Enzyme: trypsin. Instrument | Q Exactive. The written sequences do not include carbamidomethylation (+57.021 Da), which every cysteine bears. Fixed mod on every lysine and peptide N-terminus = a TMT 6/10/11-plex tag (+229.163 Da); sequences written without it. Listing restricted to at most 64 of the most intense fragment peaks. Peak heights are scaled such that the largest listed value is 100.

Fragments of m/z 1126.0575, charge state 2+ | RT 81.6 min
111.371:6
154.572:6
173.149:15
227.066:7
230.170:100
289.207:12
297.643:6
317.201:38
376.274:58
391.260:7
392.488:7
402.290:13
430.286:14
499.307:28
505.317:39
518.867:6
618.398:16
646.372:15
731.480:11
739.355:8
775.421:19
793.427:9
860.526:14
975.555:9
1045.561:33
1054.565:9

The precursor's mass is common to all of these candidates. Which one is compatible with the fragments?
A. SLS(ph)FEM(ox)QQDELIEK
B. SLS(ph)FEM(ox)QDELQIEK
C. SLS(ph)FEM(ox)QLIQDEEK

The peptide is SLS(ph)FEM(ox)QQDELIEK (A).

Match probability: 99%
Fragment matches: 230.170 intact tag; 289.207 a1; 317.201 b1; 376.274 y1; 402.290 a2; 430.286 b2; 499.307 b3-H3PO4; 505.317 y2; 618.398 y3; 646.372 b4-H3PO4; 731.480 y4; 775.421 b5-H3PO4; 860.526 y5; 975.555 y6